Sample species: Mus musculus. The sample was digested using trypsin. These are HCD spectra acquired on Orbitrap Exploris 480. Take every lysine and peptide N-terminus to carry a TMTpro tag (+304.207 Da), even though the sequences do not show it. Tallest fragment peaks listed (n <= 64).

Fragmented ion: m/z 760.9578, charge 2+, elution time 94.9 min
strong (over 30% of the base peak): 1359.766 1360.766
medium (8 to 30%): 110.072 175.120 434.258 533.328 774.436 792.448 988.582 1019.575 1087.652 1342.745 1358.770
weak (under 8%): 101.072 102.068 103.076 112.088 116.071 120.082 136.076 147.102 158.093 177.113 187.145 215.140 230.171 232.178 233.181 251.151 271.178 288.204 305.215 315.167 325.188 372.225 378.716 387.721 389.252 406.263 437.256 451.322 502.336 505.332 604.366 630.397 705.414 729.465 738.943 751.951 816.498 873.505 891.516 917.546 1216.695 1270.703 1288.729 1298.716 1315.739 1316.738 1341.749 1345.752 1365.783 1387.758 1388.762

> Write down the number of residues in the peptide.
The peptide is 11 residues long.

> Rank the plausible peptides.
EVATSVQLTLR
Est. probability: 99%

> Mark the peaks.
y10 = 1087.65, y1 = 175.12, b1 = 434.26, y9 = 988.58, b5 = 792.45, b5-H2O = 774.44, b2 = 533.33, b7 = 1019.58, b3 = 604.37, b6 = 891.52, y8 = 917.55, y7 = 816.50, b6-H2O = 873.51, tag ion = 305.22, b4 = 705.41, y2-NH3 = 271.18, a1 = 406.26, y2 = 288.20, Q immonium = 101.07, y1-NH3 = 158.09, y4 = 502.34, precursor-H2O^2 = 751.95, y3-NH3 = 372.23, y5 = 630.40, a2 = 505.33, y3 = 389.25, y6 = 729.47, internal SVQ = 315.17, R-NH3 immonium = 112.09